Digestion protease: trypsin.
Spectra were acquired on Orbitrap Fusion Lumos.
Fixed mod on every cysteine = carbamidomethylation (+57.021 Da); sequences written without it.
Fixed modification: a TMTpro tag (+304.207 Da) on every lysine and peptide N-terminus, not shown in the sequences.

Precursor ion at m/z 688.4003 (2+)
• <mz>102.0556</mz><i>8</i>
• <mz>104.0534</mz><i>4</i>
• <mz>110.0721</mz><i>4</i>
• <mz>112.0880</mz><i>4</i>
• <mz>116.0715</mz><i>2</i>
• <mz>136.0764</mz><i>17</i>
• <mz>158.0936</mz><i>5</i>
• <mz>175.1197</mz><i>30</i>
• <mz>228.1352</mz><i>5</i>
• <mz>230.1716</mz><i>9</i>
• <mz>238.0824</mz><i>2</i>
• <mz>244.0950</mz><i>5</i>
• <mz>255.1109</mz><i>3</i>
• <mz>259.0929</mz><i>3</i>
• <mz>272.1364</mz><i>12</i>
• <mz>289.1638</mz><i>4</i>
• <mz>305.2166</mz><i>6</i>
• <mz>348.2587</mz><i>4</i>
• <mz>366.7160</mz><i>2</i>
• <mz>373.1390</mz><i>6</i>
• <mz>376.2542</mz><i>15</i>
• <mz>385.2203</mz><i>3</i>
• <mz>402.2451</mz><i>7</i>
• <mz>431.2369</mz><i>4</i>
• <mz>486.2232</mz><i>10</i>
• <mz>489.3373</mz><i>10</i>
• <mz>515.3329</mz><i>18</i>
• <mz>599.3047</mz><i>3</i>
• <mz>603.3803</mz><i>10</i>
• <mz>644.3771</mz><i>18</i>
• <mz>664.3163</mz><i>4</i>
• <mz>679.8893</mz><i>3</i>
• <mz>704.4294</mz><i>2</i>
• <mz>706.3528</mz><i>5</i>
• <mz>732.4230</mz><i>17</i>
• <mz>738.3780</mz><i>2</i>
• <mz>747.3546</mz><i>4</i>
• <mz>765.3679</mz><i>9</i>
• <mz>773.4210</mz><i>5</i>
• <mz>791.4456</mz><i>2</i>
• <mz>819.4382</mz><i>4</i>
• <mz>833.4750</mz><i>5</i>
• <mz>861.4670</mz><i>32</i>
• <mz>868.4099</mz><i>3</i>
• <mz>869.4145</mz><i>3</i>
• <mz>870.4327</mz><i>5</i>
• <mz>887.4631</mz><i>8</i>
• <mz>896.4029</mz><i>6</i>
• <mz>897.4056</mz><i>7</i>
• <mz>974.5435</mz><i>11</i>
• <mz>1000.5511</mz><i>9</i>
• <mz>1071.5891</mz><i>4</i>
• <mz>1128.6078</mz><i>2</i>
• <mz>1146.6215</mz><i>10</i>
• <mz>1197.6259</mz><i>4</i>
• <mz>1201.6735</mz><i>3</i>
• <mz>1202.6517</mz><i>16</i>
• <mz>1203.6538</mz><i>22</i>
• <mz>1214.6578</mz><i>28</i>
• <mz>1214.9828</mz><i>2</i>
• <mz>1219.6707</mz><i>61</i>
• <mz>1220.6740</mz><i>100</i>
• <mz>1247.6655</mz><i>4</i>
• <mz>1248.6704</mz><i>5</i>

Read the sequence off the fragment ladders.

Since the precursor at m/z 688.4003 has charge 2+, its neutral mass is 1374.786 Da.

Take water plus a proton (19.018) as the start and read the y series from the C-terminus:
y1 175.1197: +156.1019 = R
y2 289.1638: +114.0441 = N
y3 402.2451: +113.0813 = L/I
y4 515.3329: +113.0878 = L/I
y5 644.3771: +129.0442 = E
y6 773.4210: +129.0439 = E
y7 887.4631: +114.0421 = N
y8 1000.5511: +113.0880 = L/I
Between the last y ion and the whole peptide (MH+): 375.24 = A with the terminal +304.21

From the N-terminus, the b series, with one proton (1.007) as its origin:
b1 376.2542: +375.2469 = A with the terminal +304.21
b2 489.3373: +113.0831 = L/I
b3 603.3803: +114.0430 = N
b4 732.4230: +129.0427 = E
b5 861.4670: +129.0440 = E
b6 974.5435: +113.0765 = L/I
b8 1201.6735: +227.1300 = perhaps A + R, or L/I + N, or Q + V (order unknown)
Last b ion to whole peptide (MH+, less water): 156.11 = R

The matched peptide is ALNEEIINR, calculated mass 1374.779 Da. The ladders do not distinguish L from I.

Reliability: 99%
Marked peaks:
* 175.1197 = y1
* 289.1638 = y2
* 402.2451 = y3
* 515.3329 = y4
* 644.3771 = y5
* 773.4210 = y6
* 887.4631 = y7
* 1000.5511 = y8
* 376.2542 = b1
* 489.3373 = b2
* 603.3803 = b3
* 732.4230 = b4
* 861.4670 = b5
* 974.5435 = b6
* 1201.6735 = b8
* 158.0936 = y1-NH3
* 272.1364 = y2-NH3
* 385.2203 = y3-NH3
* 870.4327 = y7-NH3
* 348.2587 = a1
* 704.4294 = a4
* 833.4750 = a5
* 679.8893 = prec-NH3++
* 373.1390 = int(NEE)
* 486.2232 = int(LNEE)
* 102.0556 = E immonium
* 112.0880 = R-NH3 immonium
* 305.2166 = whole tag